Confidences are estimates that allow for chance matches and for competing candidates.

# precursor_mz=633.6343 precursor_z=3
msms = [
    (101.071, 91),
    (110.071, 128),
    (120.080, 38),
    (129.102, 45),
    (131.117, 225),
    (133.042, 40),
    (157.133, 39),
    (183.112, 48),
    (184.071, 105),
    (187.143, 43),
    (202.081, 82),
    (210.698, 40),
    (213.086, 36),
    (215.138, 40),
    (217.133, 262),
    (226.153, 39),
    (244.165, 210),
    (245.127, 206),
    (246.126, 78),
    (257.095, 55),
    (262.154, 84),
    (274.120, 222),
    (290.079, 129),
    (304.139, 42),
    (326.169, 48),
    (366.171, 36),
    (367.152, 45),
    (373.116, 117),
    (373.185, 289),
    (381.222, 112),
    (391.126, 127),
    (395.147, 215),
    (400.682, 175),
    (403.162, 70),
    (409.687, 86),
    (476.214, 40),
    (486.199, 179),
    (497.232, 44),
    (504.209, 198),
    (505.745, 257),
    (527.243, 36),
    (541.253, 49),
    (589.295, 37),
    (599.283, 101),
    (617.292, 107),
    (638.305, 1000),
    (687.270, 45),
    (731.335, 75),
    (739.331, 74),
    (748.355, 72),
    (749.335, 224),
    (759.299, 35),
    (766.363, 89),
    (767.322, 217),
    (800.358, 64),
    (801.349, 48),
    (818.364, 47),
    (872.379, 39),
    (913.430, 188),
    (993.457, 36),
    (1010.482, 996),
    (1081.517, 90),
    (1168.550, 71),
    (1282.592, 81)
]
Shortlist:
1. IC(cam)ETINSAPFQPC(cam)HPK [99%]
Elemental formula: C82H127N23O25S2
Intensity explained: 84%
Bonds covered: 13 of 15
Neutral mass: 1897.881 Da
Order not fixed by the main ion series: I1-C2, P15-K16
Ion assignments: y5 = 638.305, y8 = 1010.482, PFQ internal = 373.185, PF-CO internal = 217.133, y8++ = 505.745, y6-NH3 = 749.335, b2 = 274.120, PFQPC(cam)H internal = 767.322, PC(cam)H internal = 395.147, y2 = 244.165, PF internal = 245.127, b4 = 504.209, y7 = 913.430, b4-H2O = 486.199, C(cam)E internal = 290.079, H immonium = 110.071, C(cam)ET internal = 391.126, C(cam)ET-H2O internal = 373.116, y3 = 381.222, b5 = 617.292, NS-H2O internal = 184.071, b5-H2O = 599.283, Q immonium = 101.071, y9 = 1081.517, y6 = 766.363, NS internal = 202.081, y11 = 1282.592, a2 = 246.126, b6 = 731.335, y10 = 1168.550, b3 = 403.162, b7-H2O = 800.358, y4 = 541.253, b7 = 818.364, y1-H2O = 129.102, y8-NH3++ = 497.232, TI-CO internal = 187.143, C(cam) immonium = 133.042, TI internal = 215.138, a4 = 476.214, y2-H2O = 226.153, b8-NH3 = 872.379, F immonium = 120.080, a5 = 589.295, y8-NH3 = 993.457

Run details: The sample under study is from Actinia fragacea. The peptides come from proteins digested with trypsin. Spectra were acquired on Q Exactive HF.